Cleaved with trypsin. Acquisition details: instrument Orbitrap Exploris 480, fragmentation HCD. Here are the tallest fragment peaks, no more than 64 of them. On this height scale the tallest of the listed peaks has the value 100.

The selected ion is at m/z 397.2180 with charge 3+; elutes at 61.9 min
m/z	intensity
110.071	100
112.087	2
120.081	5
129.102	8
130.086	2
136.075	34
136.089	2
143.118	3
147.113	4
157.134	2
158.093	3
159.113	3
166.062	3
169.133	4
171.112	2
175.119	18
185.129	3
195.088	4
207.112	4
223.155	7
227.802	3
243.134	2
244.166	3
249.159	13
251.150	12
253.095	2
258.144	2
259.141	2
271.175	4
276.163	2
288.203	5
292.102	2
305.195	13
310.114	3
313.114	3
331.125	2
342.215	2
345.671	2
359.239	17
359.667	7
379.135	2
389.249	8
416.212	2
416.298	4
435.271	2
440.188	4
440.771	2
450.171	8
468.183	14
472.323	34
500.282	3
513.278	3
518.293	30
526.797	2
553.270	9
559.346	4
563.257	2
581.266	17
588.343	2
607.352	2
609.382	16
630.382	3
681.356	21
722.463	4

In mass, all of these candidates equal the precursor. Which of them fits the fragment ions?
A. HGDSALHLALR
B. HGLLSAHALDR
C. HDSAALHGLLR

The answer is A, HGDSALHLALR. b and y ion matches: 15 for A, 3 for B and 4 for C.

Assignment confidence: almost certain
Ions assigned:
110.071 imm H
112.087 imm R-NH3
157.134 internal AL-CO
158.093 y1-NH3
175.119 y1
185.129 internal AL
195.088 b2
223.155 internal LH-CO
251.150 internal LH
271.175 y2-NH3
288.203 y2
292.102 b3-H2O
305.195 y5^2+
310.114 b3
331.125 internal GDSA
342.215 y3-NH3
359.239 y3
359.667 b7^2+
379.135 b4-H2O
416.212 b8^2+
435.271 internal ALHL
440.188 a5
440.771 y8^2+
450.171 b5-H2O
468.183 b5
472.323 y4
526.797 y10^2+
553.270 a6
563.257 b6-H2O
581.266 b6
609.382 y5
722.463 y6